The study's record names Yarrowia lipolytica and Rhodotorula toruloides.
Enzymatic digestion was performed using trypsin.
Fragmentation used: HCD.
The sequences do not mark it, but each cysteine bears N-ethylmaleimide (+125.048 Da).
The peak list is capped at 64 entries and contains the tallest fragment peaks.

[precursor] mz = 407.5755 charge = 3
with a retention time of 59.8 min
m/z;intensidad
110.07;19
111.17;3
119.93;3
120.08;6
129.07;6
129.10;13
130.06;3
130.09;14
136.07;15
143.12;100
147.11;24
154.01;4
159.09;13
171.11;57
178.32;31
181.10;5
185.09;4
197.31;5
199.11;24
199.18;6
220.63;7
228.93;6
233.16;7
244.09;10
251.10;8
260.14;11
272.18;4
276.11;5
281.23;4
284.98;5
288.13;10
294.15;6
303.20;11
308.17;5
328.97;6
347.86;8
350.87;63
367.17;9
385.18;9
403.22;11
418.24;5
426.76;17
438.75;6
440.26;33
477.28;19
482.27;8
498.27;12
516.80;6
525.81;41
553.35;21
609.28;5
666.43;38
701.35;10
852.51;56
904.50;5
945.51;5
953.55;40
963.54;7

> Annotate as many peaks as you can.
  147.11 y1 +K
  303.20 y3 +GV
  440.26 y4 +H
  220.63 y4^2
  553.35 y5 +I
  666.43 y6 +L
  852.51 y7 +W
  426.76 y7^2
  953.55 y8 +T
  477.28 y8^2
  525.81 y9^2 +P
  350.87 y9^3
  171.11 b2 +AV
  129.10 y1-H2O
  130.09 y1-NH3
  418.24 y7-NH3^2
  516.80 y9-H2O^2
  143.12 a2
  181.10 int. PT-H2O
  199.11 int. PT
  260.14 int. TW-CO
  288.13 int. TW
  294.15 int. HGV
  308.17 int. IHG
  367.17 int. PTW-H2O
  385.18 int. PTW
  498.27 int. PTWL
  110.07 immonium H
  159.09 immonium W

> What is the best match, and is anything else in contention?
AVPTWLIHGVK (very strong, 99%)